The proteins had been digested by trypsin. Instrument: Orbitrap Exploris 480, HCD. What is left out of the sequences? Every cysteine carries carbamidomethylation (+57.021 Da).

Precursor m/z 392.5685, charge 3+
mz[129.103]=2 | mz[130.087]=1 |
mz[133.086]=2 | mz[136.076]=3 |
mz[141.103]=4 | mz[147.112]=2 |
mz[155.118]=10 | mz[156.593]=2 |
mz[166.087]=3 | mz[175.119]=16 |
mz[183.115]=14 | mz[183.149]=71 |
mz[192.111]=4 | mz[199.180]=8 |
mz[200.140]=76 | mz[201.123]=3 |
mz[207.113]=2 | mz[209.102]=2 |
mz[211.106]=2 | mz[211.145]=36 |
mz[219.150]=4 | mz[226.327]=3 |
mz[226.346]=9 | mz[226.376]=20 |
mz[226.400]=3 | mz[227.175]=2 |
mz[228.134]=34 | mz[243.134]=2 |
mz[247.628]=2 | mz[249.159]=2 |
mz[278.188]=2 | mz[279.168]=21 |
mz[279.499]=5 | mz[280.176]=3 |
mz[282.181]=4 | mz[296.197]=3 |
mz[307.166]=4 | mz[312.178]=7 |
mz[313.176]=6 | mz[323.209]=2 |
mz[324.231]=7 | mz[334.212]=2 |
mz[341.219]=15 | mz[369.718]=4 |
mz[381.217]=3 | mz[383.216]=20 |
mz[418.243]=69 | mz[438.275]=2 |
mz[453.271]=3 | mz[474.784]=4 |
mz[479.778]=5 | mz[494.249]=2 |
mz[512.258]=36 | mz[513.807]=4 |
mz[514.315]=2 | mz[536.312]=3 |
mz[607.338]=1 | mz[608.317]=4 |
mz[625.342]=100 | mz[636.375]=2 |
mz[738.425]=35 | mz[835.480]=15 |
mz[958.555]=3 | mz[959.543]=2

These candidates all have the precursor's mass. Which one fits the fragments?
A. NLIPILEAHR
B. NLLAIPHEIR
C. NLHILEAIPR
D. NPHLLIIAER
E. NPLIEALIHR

A, namely NLIPILEAHR. b and y ions matched in the spectrum: 16 for A, 6 for B, 3 for C, 1 for D and 6 for E.

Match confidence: almost certain
Interpreted peaks: 175.119 = y(1) | 312.178 = y(2) | 156.593 = y(2)(2+) | 383.216 = y(3) | 192.111 = y(3)(2+) | 512.258 = y(4) | 625.342 = y(5) | 313.176 = y(5)(2+) | 738.425 = y(6) | 369.718 = y(6)(2+) | 835.480 = y(7) | 418.243 = y(7)(2+) | 474.784 = y(8)(2+) | 228.134 = b(2) | 341.219 = b(3) | 438.275 = b(4) | 494.249 = y(4)-18 | 247.628 = y(4)-18(2+) | 608.317 = y(5)-17 | 211.106 = b(2)-17 | 323.209 = b(3)-18 | 200.140 = a(2) | 183.149 = internal IP-28 | 199.180 = internal LI-28 | 209.102 = internal AH | 211.145 = internal IP | 227.175 = internal LI | 243.134 = internal LE | 453.271 = internal PILE